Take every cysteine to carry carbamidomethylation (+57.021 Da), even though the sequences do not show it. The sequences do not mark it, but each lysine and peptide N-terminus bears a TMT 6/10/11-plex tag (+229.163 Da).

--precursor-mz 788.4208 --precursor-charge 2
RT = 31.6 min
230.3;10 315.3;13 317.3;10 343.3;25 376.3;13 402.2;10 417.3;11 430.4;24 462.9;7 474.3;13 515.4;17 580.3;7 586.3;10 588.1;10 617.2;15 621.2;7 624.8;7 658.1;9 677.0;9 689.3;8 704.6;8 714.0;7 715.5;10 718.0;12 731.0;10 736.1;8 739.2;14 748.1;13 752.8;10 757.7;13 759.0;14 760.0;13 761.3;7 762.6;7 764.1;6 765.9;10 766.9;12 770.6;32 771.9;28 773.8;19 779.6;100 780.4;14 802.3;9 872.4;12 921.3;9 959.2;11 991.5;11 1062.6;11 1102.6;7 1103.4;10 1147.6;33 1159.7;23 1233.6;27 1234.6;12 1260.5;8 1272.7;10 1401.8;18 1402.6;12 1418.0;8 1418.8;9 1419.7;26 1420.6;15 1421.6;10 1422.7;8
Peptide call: IMNGNLSAEIER [99%]
Formula: C63[13C]4H115N18[15N]O22S; Monoisotopic mass: 1574.8289 Da; Mass error: -1.2 ppm; Matched intensity: 32%; Bonds covered: 7 of 11; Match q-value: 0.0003; Protein: Apoptosis-stimulating of p53 protein 1 (PPP1R13B, Q96KQ4); Position in protein: 205-216; Residues the ladder does not order: N3-L6, A8-E9
What each peak is: [(315.3, "a1"), (343.3, "b1"), (417.3, "y3"), (474.3, "b2"), (617.2, "y5"), (779.6, "precursor-H2O++"), (872.4, "b6"), (1102.6, "y10"), (1159.7, "b9"), (1233.6, "y11"), (1234.6, "y11 M+1"), (1272.7, "b10"), (1401.8, "b11")]

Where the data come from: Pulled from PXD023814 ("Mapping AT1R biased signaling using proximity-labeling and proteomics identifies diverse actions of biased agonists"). Origin (species): Homo sapiens. Recorded for this sample: material: cells (streptavidin-enriched proximity-labeled proteins); genotype: doxycycline-inducible AT1R-APEX overexpression; extract: biotin-streptavidin enrichment; method: TMT multiplexed labeling, Orbitrap. Digestion protease: trypsin. The data were collected using CID fragmentation. Fragment m/z values are accurate only to about 0.5.